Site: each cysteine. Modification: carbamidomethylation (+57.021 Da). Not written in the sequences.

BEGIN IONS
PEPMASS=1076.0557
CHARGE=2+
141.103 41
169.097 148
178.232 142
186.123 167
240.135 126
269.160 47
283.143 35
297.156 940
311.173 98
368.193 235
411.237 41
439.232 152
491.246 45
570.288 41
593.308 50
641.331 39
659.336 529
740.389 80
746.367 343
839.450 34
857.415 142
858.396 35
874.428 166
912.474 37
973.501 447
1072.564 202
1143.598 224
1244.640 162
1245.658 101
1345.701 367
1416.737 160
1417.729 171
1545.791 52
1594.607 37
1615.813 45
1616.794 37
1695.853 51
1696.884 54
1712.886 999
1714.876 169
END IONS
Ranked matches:
- AAPAQPAQATTAVVQSPANETK (confidence 99%)
Modified residues: none; Chemical formula: C91H151N27O33; Monoisotopic mass: 2150.0968 Da; Precursor mass error: +0.0 ppm; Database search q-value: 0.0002
Annotated peaks: {"y4": 491.246, "y6": 659.336, "y7": 746.367, "y8": 874.428, "y9": 973.501, "y10": 1072.564, "y11": 1143.598, "y12": 1244.640, "y13": 1345.701, "y14": 1416.737, "y16": 1615.813, "y17": 1712.886, "b3": 240.135, "b4": 311.173, "b5": 439.232, "y6-H2O": 641.331, "y17-NH3": 1695.853, "y18-NH3 2+": 912.474, "a5": 411.237, "AP-CO internal": 141.103, "AP internal": 169.097, "PAQ internal": 297.156, "APAQ internal": 368.193, "PAQATT internal": 570.288, "PAQPAQ internal": 593.308, "y14 13C": 1417.729}

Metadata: Organisms in this study: Spodoptera frugiperda and Trichoplusia ni. Enzyme used for proteolysis: trypsin. Processing: isotope clusters collapsed and converted to charge 1; other peaks left as measured.